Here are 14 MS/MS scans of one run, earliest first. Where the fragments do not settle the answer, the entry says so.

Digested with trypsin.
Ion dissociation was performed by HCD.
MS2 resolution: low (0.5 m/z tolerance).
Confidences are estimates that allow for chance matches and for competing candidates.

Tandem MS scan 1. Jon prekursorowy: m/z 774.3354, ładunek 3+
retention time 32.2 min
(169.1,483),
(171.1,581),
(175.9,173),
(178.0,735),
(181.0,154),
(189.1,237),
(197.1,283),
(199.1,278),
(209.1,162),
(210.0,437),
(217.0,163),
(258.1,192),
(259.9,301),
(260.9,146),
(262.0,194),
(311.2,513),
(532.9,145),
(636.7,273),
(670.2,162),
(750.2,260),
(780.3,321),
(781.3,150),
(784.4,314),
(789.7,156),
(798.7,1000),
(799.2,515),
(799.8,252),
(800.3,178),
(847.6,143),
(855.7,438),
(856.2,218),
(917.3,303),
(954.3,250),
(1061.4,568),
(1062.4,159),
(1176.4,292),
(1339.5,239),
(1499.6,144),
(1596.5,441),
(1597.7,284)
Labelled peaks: 259.9 is y5^2 | 780.3 is y7 +TC[+57.0215] | 917.3 is y8 +H | 1061.4 is y10 +GS | 1176.4 is y11 +D | 1339.5 is y12 +Y | 1499.6 is y13 +C[+57.0215] | 750.2 is y13^2 | 1596.5 is y14 +P | 798.7 is y14^2 | 532.9 is y14^3 | 855.7 is y15^2 +N | 217.0 is b2 +SE | 789.7 is y14-18^2 | 199.1 is b2-18 | 189.1 is a2 | 670.2 is y12^2 or y18^3 | 954.3 is y17^2 or a9 | 781.3 is y7 isotope | 1062.4 is y10 isotope | 1597.7 is y14 isotope
Interpretation: SEPTPVNPC[+57.0215]YDGSHTC[+57.0215]ATTAR
Estimated confidence: 99%
Alternatives: none
Monoisotopic mass: 2319.9848 Da
Share of listed intensity explained: 51%
Bonds covered: 10 of 20
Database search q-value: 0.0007
Peptide ends: one end was not made by the enzyme
Stretches of unproven order: S1-E2, P3-V6, G12-S13, T15-C16, A17-R21

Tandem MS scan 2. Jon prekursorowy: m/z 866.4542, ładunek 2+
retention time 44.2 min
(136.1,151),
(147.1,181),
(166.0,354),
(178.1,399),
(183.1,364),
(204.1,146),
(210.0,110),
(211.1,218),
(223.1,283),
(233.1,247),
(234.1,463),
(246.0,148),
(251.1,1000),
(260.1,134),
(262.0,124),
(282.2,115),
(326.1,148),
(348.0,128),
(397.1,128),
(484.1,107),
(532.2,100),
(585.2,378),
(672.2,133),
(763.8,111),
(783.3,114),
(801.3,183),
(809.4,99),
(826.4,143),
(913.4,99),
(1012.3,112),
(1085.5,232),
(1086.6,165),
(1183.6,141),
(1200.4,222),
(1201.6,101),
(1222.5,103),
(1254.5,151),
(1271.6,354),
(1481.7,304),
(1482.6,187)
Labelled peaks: 147.1 is y1 +K | 260.1 is y2 +I | 585.2 is y5 +PID | 672.2 is y6 +S | 1085.5 is y10 | 1200.4 is y11 +N[+0.9840] | 1271.6 is y12 +A | 1481.7 is y14 +PI | 251.1 is b2 +LH | 348.0 is b3 +P | 532.2 is b5 +IA | 783.3 is y7-17 | 1183.6 is y11-17 | 1254.5 is y12-17 | 233.1 is b2-18 | 801.3 is b8-17 | 223.1 is a2 | 1086.6 is y10 isotope | 1482.6 is y14 isotope
Interpretation: LHPIAN[+0.9840]GNNQSPIDIK
Estimated confidence: 45%
Alternatives: LHPIANGNNQ[+0.9840]SPIDIK (prob. 25%); LHPIANGNN[+0.9840]QSPIDIK (prob. 15%); LHPIANGN[+0.9840]NQSPIDIK (prob. 15%)

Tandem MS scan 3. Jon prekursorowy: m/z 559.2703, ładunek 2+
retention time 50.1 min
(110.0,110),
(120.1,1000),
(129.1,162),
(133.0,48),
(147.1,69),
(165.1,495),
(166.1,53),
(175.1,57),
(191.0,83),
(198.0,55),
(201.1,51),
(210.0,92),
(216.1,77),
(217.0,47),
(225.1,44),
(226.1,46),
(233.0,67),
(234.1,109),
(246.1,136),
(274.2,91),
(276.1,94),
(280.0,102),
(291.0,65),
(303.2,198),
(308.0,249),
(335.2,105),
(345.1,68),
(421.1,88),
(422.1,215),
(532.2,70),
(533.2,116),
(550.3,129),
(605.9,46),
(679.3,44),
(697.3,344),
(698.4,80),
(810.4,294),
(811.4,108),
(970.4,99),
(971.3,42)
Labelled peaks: 147.1 is y1 +K | 234.1 is y2 +S | 335.2 is y3 +T | 422.1 is y4 +S | 276.1 is y5^2 +Q | 697.3 is y6 +F | 810.4 is y7 +L | 970.4 is y8 +C[+57.0215] | 308.0 is b2 +FC[+57.0215] | 421.1 is b3 +L | 971.3 is b8 | 129.1 is y1-18 | 216.1 is y2-18 | 532.2 is y5-18 | 533.2 is y5-17 | 291.0 is b2-17 | 280.0 is a2 | 698.4 is y6 isotope | 811.4 is y7 isotope
Interpretation: FC[+57.0215]LFQSTSK
Estimated confidence: 99%
Alternatives: none
Monoisotopic mass: 1116.5274 Da
Share of listed intensity explained: 46%
Bonds covered: 8 of 8
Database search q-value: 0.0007
Peptide ends: one end was not made by the enzyme
Stretches of unproven order: none

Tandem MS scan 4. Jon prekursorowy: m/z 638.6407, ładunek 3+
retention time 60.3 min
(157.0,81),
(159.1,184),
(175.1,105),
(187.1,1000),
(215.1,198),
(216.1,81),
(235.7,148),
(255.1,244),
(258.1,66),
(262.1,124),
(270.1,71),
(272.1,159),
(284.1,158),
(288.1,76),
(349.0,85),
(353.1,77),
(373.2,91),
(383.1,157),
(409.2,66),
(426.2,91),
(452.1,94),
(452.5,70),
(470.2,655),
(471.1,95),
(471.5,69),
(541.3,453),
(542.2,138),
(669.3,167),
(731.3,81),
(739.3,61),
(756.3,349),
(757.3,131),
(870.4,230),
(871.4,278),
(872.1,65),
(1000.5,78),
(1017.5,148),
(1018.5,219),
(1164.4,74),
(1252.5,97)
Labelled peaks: 175.1 is y1 +R | 272.1 is y2 +P | 470.2 is y4 +PT | 235.7 is y4^2 | 541.3 is y5 +A | 669.3 is y6 +Q | 756.3 is y7 +S | 871.4 is y8 +N[+0.9840] | 1018.5 is y9 +F | 1252.5 is y11 +SF | 215.1 is b2 +TI | 870.4 is b16^2 | 157.0 is y1-18 | 255.1 is y2-17 | 452.1 is y4-18 | 739.3 is y7-17 | 1000.5 is y9-18 | 284.1 is b3-18 | 383.1 is b4-18 | 731.3 is b7-18 | 187.1 is a2 | 373.2 is y3 or a4 | 471.1 is y4 isotope | 542.2 is y5 isotope
Interpretation: TISVTC[+57.0215]SFFN[+0.9840]SQAPTPR
Estimated confidence: 95%
Alternatives: none
Monoisotopic mass: 1912.8989 Da
Share of listed intensity explained: 78%
Bonds covered: 10 of 16
Stretches of unproven order: T1-I2, S3-C6, S7-F8, P14-T15

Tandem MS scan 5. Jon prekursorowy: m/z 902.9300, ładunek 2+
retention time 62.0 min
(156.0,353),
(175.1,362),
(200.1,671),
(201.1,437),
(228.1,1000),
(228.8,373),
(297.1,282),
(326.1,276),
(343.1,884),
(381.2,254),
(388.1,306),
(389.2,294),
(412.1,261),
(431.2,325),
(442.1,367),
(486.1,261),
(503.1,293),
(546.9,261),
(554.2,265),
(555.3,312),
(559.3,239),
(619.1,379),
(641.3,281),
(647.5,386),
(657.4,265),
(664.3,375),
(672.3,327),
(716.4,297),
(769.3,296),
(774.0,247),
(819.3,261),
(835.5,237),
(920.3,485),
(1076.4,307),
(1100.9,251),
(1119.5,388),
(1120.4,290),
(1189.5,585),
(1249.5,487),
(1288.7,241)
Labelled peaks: 156.0 is y1 +H | 619.1 is y5 | 920.3 is y8 +SVD | 1076.4 is y10 +GV | 1189.5 is y11 +L | 1288.7 is y12 +V | 228.1 is b2 +LN | 388.1 is b3 +C[+57.0215] | 769.3 is b7-17 | 200.1 is a2
Interpretation: LNC[+57.0215]EVLGVSVDSQFTH
Estimated confidence: 99%
Alternatives: none
Monoisotopic mass: 1803.8461 Da
Share of listed intensity explained: 32%
Bonds covered: 8 of 15
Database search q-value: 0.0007
Peptide ends: one end was not made by the enzyme
Stretches of unproven order: L1-N2, G7-V8, S9-D11, S12-T15

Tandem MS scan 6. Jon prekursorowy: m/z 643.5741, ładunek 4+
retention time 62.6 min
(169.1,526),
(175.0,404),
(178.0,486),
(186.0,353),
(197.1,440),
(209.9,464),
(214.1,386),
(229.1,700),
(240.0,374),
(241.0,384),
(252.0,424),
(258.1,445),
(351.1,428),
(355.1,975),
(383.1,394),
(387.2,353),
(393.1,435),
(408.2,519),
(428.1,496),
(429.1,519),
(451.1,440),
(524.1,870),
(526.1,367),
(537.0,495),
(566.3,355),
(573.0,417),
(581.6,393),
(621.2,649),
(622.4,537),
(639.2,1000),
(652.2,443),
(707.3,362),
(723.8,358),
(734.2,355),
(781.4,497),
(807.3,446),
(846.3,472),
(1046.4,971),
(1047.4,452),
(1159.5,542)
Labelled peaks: 351.1 is y3 +GFK | 408.2 is y4 +G | 652.2 is y6 +MI | 781.4 is y7 +E | 1046.4 is y9 +HQ | 1159.5 is y10 +I | 707.3 is y13^2 +GPV | 526.1 is b5 | 639.2 is b6 +I | 451.1 is b4-18 | 229.1 is a2 | 1047.4 is y9 isotope
Interpretation: QKPDGIFQEDGPVIHQEMIGGFK via the M+1 peak
Estimated confidence: 90%
Alternatives: none
Monoisotopic mass: 2569.2635 Da
Share of listed intensity explained: 34%
Bonds covered: 9 of 22
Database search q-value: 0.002
Stretches of unproven order: Q1-G5, F7-D10, G11-V13, H15-Q16, M18-I19, G21-K23

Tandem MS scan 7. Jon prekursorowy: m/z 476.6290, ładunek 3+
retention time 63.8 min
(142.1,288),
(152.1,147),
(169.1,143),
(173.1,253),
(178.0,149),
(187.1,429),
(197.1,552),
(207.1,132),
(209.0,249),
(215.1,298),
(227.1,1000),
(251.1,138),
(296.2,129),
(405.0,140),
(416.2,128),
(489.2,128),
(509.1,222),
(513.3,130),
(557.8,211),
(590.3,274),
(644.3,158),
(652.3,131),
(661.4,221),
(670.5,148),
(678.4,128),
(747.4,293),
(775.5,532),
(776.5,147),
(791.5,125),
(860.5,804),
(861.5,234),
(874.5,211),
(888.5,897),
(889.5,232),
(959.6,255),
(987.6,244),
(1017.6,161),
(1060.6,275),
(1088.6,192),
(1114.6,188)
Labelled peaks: 227.1 is y2 +HA | 1017.6 is y9 | 509.1 is y9^2 | 1114.6 is y10 +P | 557.8 is y10^2 | 215.1 is b2 +LT | 874.5 is b8 | 1088.6 is b10 +TL | 209.0 is y2-18 | 197.1 is b2-18 | 296.2 is b3-18 | 187.1 is a2 | 661.4 is b12-17^2 or b12-18^2
Interpretation: LTVPPRPLTLLHA
Estimated confidence: 99%
Alternatives: none
Monoisotopic mass: 1426.8660 Da
Share of listed intensity explained: 38%
Bonds covered: 6 of 12
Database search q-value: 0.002
Peptide ends: one end was not made by the enzyme
Stretches of unproven order: L1-T2, P5-L8, T9-L10, H12-A13

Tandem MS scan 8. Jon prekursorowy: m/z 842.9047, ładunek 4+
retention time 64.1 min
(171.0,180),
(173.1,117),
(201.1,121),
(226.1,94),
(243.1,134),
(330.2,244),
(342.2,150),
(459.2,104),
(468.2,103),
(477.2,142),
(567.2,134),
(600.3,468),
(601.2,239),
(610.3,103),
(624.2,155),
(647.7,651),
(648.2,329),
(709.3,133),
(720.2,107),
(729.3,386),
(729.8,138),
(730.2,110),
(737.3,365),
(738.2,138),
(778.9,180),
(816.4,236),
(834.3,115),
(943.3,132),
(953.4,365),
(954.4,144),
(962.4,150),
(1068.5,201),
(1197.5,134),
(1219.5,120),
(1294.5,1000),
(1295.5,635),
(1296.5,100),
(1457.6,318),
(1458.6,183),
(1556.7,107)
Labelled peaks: 600.3 is y5 | 729.3 is y6 +E | 816.4 is y7 +S | 953.4 is y8 +H | 477.2 is y8^2 | 1068.5 is y9 +D | 1197.5 is y10 +E | 1294.5 is y11 +P | 647.7 is y11^2 | 1457.6 is y12 +Y | 729.8 is y12^2 | 1556.7 is y13 +V | 778.9 is y13^2 | 943.3 is y16^2 +SIE | 171.0 is b2 +LG | 737.3 is b8 | 834.3 is b9 +P | 962.4 is b10 +Q | 1219.5 is b13-18 | 709.3 is a8 | 610.3 is a7 or b13-18^2 | 601.2 is y5 isotope | 738.2 is b8 isotope | 954.4 is y8 isotope | 1295.5 is y11 isotope | 1458.6 is y12 isotope
Interpretation: LGAN[+0.9840]GSHVPQTSSVFSIEVYPEDHSEPQSLR
Estimated confidence: 60%
Alternatives: another sequence or form (prob. 40%)

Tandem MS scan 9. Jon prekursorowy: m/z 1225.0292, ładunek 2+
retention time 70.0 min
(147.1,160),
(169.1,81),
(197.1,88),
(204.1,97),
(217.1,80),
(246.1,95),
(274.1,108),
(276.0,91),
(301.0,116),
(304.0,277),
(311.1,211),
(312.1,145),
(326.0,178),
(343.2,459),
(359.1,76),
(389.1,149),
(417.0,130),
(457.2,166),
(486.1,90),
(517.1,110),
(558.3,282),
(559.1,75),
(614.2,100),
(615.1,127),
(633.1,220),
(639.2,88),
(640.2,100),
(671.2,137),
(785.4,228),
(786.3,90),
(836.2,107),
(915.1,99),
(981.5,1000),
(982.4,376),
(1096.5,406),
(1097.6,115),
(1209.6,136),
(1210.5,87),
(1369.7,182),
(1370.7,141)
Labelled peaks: 147.1 is y1 +K | 246.1 is y2 +V | 343.2 is y3 +P | 457.2 is y4 +N | 558.3 is y5 +T | 671.2 is y6 +I | 785.4 is y7 +N | 981.5 is y9 +PV | 1096.5 is y10 +D | 1209.6 is y11 +L | 1369.7 is y12 +C[+57.0215] | 304.0 is b2 +C[+39.9949]C[+57.0215] | 417.0 is b3 +L | 633.1 is b5 +DT | 615.1 is b5-18 | 276.0 is a2 | 389.1 is a3 | 786.3 is y7 isotope | 982.4 is y9 isotope | 1097.6 is y10 isotope | 1210.5 is y11 isotope | 1370.7 is y12 isotope
Interpretation: C[+39.9949]C[+57.0215]LDTC[+57.0215]GTEC[+57.0215]LDPVNITNPVK
Estimated confidence: 90%
Alternatives: none
Monoisotopic mass: 2448.0430 Da
Share of listed intensity explained: 72%
Bonds covered: 14 of 20
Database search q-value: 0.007
Stretches of unproven order: C1-C2, D4-T5, C6-E9, P13-V14

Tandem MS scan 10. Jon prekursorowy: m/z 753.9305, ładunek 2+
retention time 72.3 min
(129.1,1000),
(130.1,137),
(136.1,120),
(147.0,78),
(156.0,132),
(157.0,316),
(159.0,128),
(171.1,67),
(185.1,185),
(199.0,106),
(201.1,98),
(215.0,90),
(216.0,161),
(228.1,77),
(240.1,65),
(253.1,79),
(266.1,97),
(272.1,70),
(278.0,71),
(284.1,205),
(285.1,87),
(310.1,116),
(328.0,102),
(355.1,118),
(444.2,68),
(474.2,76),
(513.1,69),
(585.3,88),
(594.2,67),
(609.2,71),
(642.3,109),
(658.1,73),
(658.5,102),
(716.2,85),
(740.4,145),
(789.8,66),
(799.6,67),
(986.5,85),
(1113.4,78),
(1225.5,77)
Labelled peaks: 147.0 is y1 +K | 474.2 is y4 +TLL | 658.5 is y6 +AL | 185.1 is b2 +AL | 272.1 is b3 +S | 129.1 is y1-18 | 157.0 is a2
Interpretation: ALSASNGTFALTLLK
Estimated confidence: 85%
Alternatives: another sequence or form (prob. 15%)
Monoisotopic mass: 1505.8453 Da
Share of listed intensity explained: 36%
Bonds covered: 5 of 14
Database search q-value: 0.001
Peptide ends: one end was not made by the enzyme
Stretches of unproven order: A1-L2, A4-F9, A10-L11, T12-L14

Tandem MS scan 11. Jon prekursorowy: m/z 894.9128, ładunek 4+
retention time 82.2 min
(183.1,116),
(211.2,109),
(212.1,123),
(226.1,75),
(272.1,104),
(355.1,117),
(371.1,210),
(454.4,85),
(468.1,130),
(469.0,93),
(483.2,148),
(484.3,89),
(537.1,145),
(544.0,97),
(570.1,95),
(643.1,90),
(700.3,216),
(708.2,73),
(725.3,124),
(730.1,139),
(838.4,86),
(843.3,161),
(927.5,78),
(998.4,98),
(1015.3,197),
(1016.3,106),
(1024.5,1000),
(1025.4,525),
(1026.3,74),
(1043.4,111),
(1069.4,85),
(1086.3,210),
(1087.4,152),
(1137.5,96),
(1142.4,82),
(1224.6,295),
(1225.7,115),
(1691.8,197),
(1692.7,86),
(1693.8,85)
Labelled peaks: 272.1 is y2 +PR | 483.2 is y4 +PN | 643.1 is y5 +C[+57.0215] | 700.3 is y6 +G | 927.5 is y8 +NL | 1024.5 is y9 +P | 1137.5 is y10 +L | 1224.6 is y11 +S | 1691.8 is y15 | 570.1 is b4 | 730.1 is b5 +C[+57.0215] | 843.3 is b6 +I | 1015.3 is b8 +DG | 1086.3 is b9 +A | 544.0 is b9^2 | 226.1 is b3-18^2 | 998.4 is b8-17 | 1069.4 is b9-17 | 1016.3 is b8 isotope | 1025.4 is y9 isotope | 1087.4 is b9 isotope | 1225.7 is y11 isotope | 1692.7 is y15 isotope
Interpretation: [+43.0058]-HQC[+57.0215]TC[+57.0215]IDGAVGC[+57.0215]IPLC[+57.0215]PQELSLPNLGC[+57.0215]PNPR
Estimated confidence: 90%
Alternatives: none
Monoisotopic mass: 3575.6200 Da
Share of listed intensity explained: 70%
Bonds covered: 14 of 30
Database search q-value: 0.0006
Stretches of unproven order: H1-T4, D7-G8, V10-C16, P17-L20, N24-L25, P28-N29, P30-R31

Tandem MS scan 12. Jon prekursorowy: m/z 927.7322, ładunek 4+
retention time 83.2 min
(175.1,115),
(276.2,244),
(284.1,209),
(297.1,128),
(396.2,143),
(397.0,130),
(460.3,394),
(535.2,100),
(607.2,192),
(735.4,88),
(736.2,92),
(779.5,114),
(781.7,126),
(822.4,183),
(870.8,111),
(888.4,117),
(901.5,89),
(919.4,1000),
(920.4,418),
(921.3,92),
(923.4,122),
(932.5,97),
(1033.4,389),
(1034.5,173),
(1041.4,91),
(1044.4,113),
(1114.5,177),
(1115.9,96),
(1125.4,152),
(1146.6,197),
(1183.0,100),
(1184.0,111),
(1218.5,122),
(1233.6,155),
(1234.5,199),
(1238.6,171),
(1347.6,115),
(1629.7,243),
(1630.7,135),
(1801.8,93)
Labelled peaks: 175.1 is y1 +R | 460.3 is y4 +LGD | 607.2 is y5 +F | 735.4 is y6 +Q | 822.4 is y7 +S | 919.4 is y8 +P | 1033.4 is y9 +N | 1146.6 is y10 +L | 1233.6 is y11 +S | 1629.7 is y15 | 1114.5 is y21^2 | 1183.0 is y22^2 +H | 1238.6 is b22^2 | 901.5 is y8-18 | 923.4 is parent-18^4 | 920.4 is y8 isotope | 1034.5 is y9 isotope | 1630.7 is y15 isotope
Interpretation: LPM[+57.0215]IQLGFC[+57.0215]IIHAENGVKPEGLSLNPSQFLGDR
Estimated confidence: 25%
Alternatives: LPMIQLGFC[+57.0215]IIH[+57.0215]AENGVKPEGLSLNPSQFLGDR (prob. 10%); another sequence or form (prob. 65%)

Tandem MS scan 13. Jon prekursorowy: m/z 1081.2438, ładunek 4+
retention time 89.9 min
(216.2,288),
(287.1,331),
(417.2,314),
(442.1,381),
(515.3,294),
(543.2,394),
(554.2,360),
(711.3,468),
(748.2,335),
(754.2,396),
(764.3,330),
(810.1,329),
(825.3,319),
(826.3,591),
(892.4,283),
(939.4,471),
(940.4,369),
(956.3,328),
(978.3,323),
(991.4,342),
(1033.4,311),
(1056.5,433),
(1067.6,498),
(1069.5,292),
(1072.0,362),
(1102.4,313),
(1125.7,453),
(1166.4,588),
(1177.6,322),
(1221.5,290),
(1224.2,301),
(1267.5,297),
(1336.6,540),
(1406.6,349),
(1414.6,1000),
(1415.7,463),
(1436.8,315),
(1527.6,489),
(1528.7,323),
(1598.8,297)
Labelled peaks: 711.3 is y6 | 826.3 is y7 +D | 939.4 is y8 +L | 1067.6 is y9 +Q | 1166.4 is y10 +V | 1267.5 is y11 +T | 1414.6 is y12 +F | 1527.6 is y13 +I | 764.3 is y13^2 | 1598.8 is y14 +A | 287.1 is b3 +N[+0.9840]GN | 1056.5 is b9 | 1033.4 is b17^2 | 1415.7 is y12 isotope | 1528.7 is y13 isotope
Interpretation: N[+0.9840]GNLQYDLHYWLGNEC[+57.0215]SQDESGAAAIFTVQLDDHLNGR
Estimated confidence: 65%
Alternatives: NGN[+0.9840]LQYDLHYWLGNEC[+57.0215]SQDESGAAAIFTVQLDDHLNGR (prob. 20%); another sequence or form (prob. 15%)

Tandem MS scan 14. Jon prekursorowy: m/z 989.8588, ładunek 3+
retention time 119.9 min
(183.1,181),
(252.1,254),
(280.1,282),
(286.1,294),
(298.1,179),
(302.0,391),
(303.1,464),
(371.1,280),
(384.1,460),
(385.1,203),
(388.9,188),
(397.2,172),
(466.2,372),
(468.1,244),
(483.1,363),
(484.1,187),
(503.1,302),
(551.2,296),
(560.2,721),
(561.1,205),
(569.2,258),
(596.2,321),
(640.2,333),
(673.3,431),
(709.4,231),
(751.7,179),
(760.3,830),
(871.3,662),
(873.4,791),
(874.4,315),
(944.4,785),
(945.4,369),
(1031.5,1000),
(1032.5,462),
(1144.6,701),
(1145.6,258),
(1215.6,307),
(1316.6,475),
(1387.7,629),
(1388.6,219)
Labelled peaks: none made
Interpretation: unknown